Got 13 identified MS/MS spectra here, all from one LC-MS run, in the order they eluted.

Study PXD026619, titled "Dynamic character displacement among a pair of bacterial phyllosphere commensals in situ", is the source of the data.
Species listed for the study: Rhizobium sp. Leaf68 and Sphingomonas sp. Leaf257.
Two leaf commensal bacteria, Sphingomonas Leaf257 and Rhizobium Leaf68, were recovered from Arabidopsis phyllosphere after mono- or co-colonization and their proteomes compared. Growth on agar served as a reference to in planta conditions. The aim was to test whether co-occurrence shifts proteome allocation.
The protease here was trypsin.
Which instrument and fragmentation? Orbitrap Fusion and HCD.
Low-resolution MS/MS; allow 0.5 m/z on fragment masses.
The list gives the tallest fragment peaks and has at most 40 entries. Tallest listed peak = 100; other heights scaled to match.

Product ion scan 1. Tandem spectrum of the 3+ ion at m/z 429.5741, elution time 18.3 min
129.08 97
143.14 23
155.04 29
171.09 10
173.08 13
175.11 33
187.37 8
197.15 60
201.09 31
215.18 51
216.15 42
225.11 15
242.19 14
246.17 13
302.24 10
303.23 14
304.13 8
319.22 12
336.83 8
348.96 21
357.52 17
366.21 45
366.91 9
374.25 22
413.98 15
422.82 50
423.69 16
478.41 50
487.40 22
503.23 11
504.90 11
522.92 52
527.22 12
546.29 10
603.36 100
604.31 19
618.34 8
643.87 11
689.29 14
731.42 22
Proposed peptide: ELAELKGDGAKR (secure)
Intensity explained: 47%; Cleavages seen: 9 of 11
Assigned peaks: 175.11: y1+ | 215.18: a2+ | 225.11: b2-H2O+ | 302.24: y6++ | 303.23: y2+ | 348.96: y10+++ | 366.21: y7++ | 374.25: y3+ | 422.82: y8++ | 487.40: y9++ | 522.92: y10++ | 546.29: y5+ | 603.36: y6+ | 604.31: y6+ iso1 | 731.42: y7+

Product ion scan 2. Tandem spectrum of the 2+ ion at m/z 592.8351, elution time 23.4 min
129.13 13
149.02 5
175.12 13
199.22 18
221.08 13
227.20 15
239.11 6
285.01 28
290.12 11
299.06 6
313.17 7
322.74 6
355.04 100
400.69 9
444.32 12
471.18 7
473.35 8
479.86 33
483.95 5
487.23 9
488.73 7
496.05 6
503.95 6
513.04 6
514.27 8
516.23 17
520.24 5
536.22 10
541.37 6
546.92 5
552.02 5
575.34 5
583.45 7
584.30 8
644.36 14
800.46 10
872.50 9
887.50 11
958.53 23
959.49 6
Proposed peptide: LIASGVKPEDR (secure)
Intensity explained: 43%; Cleavages seen: 8 of 10
Assigned peaks: 175.12: y1+ | 199.22: a2+ | 227.20: b2+ | 290.12: y2+ | 322.74: y5++ | 400.69: y7++ | 444.32: y8++ | 479.86: y9++ | 516.23: y4+ | 536.22: y10++ | 541.37: b6+ | 644.36: y5+ | 800.46: y7+ | 887.50: y8+ | 958.53: y9+ | 959.49: y9+ iso1

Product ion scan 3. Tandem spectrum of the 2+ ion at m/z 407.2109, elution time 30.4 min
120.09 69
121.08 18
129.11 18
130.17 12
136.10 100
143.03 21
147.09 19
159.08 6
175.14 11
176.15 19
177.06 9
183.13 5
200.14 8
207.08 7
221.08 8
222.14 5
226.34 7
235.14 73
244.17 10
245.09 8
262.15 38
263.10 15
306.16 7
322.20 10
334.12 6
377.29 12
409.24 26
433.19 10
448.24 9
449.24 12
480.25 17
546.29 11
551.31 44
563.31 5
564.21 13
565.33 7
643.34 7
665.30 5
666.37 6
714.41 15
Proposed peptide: VYAAFDK (secure)
Intensity explained: 63%; Cleavages seen: 6 of 6
Assigned peaks: 120.09: imm(F) | 129.11: y1-H2O+ | 136.10: imm(Y) | 147.09: y1+ | 235.14: a2+ | 244.17: y2-H2O+ | 262.15: y2+ | 306.16: a3+ | 334.12: b3+ | 409.24: y3+ | 480.25: y4+ | 551.31: y5+ | 714.41: y6+

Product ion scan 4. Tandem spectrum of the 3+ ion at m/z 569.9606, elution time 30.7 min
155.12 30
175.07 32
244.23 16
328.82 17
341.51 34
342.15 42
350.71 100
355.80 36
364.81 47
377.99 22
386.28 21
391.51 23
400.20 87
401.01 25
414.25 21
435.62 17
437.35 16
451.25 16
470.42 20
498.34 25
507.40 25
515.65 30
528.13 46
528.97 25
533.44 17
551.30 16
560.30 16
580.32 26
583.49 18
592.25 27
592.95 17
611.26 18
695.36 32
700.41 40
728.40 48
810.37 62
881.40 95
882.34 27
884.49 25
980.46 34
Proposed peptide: GRKGETVVADDEYIR (secure)
Intensity explained: 47%; Cleavages seen: 9 of 14
Assigned peaks: 175.07: y1+ | 342.15: b3+ | 355.80: b7-H2O++ | 364.81: b7++ | 414.25: b8++ | 451.25: y3+ | 498.34: b10-H2O++ | 507.40: b10++ | 551.30: y14+++ | 580.32: y4+ | 611.26: b6-H2O+ | 695.36: y5+ | 728.40: b7+ | 810.37: y6+ | 881.40: y7+ | 882.34: y7+ iso1 | 980.46: y8+

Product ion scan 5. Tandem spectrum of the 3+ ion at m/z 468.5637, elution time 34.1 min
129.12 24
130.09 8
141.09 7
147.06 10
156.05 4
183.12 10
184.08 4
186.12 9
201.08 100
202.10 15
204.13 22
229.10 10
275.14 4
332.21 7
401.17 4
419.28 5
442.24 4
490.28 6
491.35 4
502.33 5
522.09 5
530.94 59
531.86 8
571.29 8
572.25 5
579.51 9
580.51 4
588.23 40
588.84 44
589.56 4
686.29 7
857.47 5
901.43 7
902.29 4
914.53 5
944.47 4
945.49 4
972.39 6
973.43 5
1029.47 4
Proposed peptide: DLDGLREDASGAGK (secure)
Intensity explained: 63%; Cleavages seen: 9 of 13
Assigned peaks: 129.12: y1-H2O+ | 147.06: y1+ | 186.12: y2-H2O+ | 201.08: a2+ | 204.13: y2+ | 229.10: b2+ | 275.14: y3+ | 332.21: y4+ | 419.28: y5+ | 490.28: y6+ | 502.33: y10++ | 530.94: y11++ | 579.51: y12-H2O++ | 588.23: y12++ | 914.53: b8+

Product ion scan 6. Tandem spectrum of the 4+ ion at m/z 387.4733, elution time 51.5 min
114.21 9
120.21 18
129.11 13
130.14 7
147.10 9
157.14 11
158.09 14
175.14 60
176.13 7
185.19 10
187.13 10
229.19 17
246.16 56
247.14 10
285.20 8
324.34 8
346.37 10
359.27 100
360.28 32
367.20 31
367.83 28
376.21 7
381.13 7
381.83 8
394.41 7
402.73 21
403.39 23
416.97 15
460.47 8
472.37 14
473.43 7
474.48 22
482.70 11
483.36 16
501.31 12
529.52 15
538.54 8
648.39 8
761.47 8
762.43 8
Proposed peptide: TRKDFLADQIIAR (secure)
Intensity explained: 62%; Cleavages seen: 10 of 12
Assigned peaks: 120.21: imm(F) | 157.14: y1-H2O+ | 158.09: y1-NH3+ | 175.14: y1+ | 229.19: y2-NH3+ | 246.16: y2+ | 359.27: y3+ | 360.28: y3+ iso1 | 381.13: b6++ | 416.97: b7++ | 472.37: y4+ | 474.48: b8++ | 482.70: y12+++ | 501.31: b4+ | 529.52: b9-H2O++ | 538.54: b9++ | 648.39: b5+ | 761.47: b6+

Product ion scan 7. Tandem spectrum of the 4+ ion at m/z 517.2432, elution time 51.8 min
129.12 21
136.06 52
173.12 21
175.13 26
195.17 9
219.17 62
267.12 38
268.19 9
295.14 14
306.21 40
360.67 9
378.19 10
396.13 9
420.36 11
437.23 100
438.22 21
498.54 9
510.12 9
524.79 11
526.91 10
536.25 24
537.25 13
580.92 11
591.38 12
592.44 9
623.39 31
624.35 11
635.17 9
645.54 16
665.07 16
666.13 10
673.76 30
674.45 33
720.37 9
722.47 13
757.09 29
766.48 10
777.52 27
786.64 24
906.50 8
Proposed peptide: YMTVKVDGHEEGPSVMMR (secure)
Intensity explained: 75%; Cleavages seen: 11 of 17
Assigned peaks: 136.06: imm(Y) | 175.13: y1+ | 219.17: y3++ | 267.12: a2+ | 295.14: b2+ | 306.21: y2+ | 378.19: b3-H2O+ | 396.13: b3+ | 437.23: y3+ | 438.22: y3+ iso1 | 524.79: y14+++ | 536.25: y4+ | 580.92: b10++ | 591.38: y16+++ | 623.39: y5+ or b5+ | 635.17: y17+++ | 645.54: b11++ | 665.07: b12-H2O++ | 673.76: b12++ | 720.37: y6+ | 757.09: b14-H2O++ | 777.52: y7+ or y14-H2O++ | 786.64: y14++ | 906.50: y8+

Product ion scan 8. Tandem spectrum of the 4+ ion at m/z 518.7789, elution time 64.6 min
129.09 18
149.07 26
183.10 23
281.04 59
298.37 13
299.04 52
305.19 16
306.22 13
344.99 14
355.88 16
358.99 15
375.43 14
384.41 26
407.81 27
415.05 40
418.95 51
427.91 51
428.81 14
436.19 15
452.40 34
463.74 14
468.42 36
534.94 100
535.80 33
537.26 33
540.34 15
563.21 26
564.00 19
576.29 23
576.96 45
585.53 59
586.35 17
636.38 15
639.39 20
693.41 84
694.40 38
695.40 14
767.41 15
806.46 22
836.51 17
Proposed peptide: HRFVVAGSVDTPLGVTMSAK (secure)
Intensity explained: 52%; Cleavages seen: 13 of 19
Assigned peaks: 129.09: y1-H2O+ | 305.19: y3+ | 355.88: b6++ | 384.41: b7++ | 427.91: b8++ | 436.19: y4+ | 452.40: y9++ | 534.94: b10++ | 537.26: y5+ | 540.34: b4+ | 576.29: b11-H2O++ | 585.53: b11++ | 636.38: y6+ | 639.39: b5+ | 693.41: y7+ | 694.40: y7+ iso1 | 767.41: b7+ | 806.46: y8+ | 836.51: b8-H2O+

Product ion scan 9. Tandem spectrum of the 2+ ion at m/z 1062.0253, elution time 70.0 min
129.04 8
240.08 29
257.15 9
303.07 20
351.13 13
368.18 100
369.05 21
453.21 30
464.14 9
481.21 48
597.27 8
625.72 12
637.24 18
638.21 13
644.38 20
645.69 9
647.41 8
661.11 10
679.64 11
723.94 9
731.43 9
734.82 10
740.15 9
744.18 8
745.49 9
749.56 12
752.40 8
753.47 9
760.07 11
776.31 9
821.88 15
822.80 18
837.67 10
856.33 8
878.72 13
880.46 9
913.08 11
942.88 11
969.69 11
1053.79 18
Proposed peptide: [Gln->pyro-Glu]-QQQIYETAGGALKDYQQAK (probable)
Intensity explained: 57%; Cleavages seen: 7 of 18
Assigned peaks: 129.04: y1-H2O+ | 240.08: b2+ | 351.13: b3-NH3+ | 368.18: b3+ | 369.05: b3+ iso1 | 453.21: a4+ | 464.14: b4-NH3+ | 481.21: b4+ | 637.24: y5+ | 644.38: b5+ | 744.18: b14++ | 752.40: y6+ | 821.88: y15++ | 856.33: b7-H2O+ | 878.72: y16++ | 880.46: y7+

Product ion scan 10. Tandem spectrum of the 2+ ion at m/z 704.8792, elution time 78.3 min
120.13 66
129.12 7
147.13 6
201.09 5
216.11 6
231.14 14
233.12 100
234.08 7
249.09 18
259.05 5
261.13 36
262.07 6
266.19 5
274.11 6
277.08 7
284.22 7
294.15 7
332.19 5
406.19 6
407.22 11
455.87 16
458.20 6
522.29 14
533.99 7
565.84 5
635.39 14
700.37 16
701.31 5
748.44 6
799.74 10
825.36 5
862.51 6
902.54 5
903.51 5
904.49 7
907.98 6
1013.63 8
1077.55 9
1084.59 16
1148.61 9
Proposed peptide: FIAGGTNLLDLM[Oxidation]K (probable); FLAGGTNLLDLM[Oxidation]K (outside chance)
These differ only by I and L, which have the same mass.
Intensity explained: 48%; Cleavages seen: 9 of 12
Assigned peaks (top candidate): 129.12: y1-H2O+ | 147.13: y1+ | 233.12: a2+ | 261.13: b2+ | 277.08: y2-NH3+ | 294.15: y2+ | 332.19: b3+ | 407.22: y3+ | 522.29: y4+ | 565.84: y11-H2O++ | 635.39: y5+ | 748.44: y6+ | 862.51: y7+ | 1077.55: y10+ | 1148.61: y11+

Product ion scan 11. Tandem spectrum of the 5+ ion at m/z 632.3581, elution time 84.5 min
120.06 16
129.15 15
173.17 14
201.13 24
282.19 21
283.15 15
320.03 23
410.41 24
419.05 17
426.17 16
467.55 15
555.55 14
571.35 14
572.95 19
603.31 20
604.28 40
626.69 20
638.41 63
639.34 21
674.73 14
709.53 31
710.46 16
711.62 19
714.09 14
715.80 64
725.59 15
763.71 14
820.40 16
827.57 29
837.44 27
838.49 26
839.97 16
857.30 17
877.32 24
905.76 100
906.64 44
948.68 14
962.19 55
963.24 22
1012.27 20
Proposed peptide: LSVPGGAGAVKAYGVREIVAGVGLVQAPAHSAR (probable)
Intensity explained: 23%; Cleavages seen: 5 of 32
Assigned peaks: 173.17: a2+ | 201.13: b2+ | 282.19: b3-H2O+ | 603.31: y12++ or b19-H2O+++ | 638.41: y6+ | 709.53: y7+ | 820.40: y8-NH3+ | 837.44: y8+ | 948.68: b20++

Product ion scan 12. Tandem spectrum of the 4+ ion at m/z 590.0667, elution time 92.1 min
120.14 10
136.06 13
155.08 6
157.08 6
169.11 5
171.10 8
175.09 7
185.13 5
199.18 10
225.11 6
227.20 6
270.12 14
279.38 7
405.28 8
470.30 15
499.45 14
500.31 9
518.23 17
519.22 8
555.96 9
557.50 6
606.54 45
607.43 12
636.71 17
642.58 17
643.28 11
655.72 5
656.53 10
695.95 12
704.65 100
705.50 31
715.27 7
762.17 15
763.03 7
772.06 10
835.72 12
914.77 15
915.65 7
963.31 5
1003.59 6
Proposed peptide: IGVYPGTFDPVTLGHMDIIRR (secure)
Intensity explained: 61%; Cleavages seen: 13 of 20
Assigned peaks: 120.14: imm(F) | 136.06: imm(Y) | 157.08: y1-H2O+ | 171.10: b2+ | 175.09: y1+ | 270.12: b3+ | 279.38: y4++ | 405.28: a4+ | 470.30: y12+++ | 499.45: y8++ | 555.96: y9++ | 606.54: y10++ | 642.58: y17+++ | 655.72: y11++ | 704.65: y12++ | 762.17: y13++ | 835.72: y14++ | 914.77: y16++ | 963.31: y17++

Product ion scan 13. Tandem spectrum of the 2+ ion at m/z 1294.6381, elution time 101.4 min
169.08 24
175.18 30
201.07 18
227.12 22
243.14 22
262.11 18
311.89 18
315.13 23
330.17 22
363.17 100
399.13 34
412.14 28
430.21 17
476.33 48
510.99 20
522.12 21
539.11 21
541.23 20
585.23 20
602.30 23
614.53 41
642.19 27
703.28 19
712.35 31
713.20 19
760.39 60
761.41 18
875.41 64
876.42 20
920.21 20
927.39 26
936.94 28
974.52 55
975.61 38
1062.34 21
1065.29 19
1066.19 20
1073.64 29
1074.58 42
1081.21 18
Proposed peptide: TDLSNAGADVVDEEVVVDGNLITSR (probable)
Intensity explained: 59%; Cleavages seen: 11 of 24
Assigned peaks: 175.18: y1+ | 262.11: y2+ | 330.17: b3+ | 363.17: y3+ | 399.13: b4-H2O+ | 476.33: y4+ | 585.23: b6-NH3+ | 602.30: b6+ | 642.19: b7-NH3+ | 703.28: y6+ | 712.35: b8-H2O+ | 760.39: y7+ | 761.41: y7+ iso1 | 875.41: y8+ | 876.42: y8+ iso1 | 927.39: b10-NH3+ | 974.52: y9+ | 975.61: y9+ iso1 | 1073.64: y10+